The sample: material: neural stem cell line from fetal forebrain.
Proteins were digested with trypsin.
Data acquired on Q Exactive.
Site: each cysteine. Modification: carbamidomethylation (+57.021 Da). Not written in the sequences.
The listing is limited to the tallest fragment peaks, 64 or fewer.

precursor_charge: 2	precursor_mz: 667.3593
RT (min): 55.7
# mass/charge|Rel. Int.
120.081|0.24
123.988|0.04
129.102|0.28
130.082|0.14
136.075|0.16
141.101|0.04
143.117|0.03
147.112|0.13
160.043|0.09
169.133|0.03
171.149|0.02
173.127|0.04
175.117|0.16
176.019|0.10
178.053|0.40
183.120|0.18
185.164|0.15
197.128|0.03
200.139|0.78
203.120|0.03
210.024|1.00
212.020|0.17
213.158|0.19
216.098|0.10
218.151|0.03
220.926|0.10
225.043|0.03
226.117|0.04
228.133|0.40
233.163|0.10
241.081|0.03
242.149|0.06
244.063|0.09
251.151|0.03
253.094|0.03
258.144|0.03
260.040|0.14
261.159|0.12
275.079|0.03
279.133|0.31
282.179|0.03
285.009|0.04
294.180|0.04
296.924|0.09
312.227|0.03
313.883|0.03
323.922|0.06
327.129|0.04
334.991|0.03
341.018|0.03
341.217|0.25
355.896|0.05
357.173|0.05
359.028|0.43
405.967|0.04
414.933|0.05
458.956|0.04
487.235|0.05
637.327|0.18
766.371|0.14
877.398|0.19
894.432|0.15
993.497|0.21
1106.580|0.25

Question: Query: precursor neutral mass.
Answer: Subtract 1.00728 from the m/z and multiply the result by 2: 1332.704 Da.

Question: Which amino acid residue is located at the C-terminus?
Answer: Lysine, written K.

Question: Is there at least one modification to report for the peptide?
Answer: None to report.

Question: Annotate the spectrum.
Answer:
147.112: y1+
294.180: y2+
637.327: y5+
766.371: y6+
894.432: y7+
993.497: y8+
1106.580: y9+
228.133: b2+
341.217: b3+
129.102: y1-H2O+
877.398: y7-NH3+
200.139: a2+
357.173: internal VQE
120.081: imm(F)

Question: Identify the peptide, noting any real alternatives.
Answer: NILVQESQQFK
Assignment confidence: very high, 99%

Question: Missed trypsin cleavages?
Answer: Count: 0.

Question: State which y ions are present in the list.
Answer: y1, y2, y5, y6, y7, y8 and y9.

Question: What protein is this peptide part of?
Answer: Microtubule cross-linking factor 2 (Mtcl2, E1U8D0), residues 892 to 902.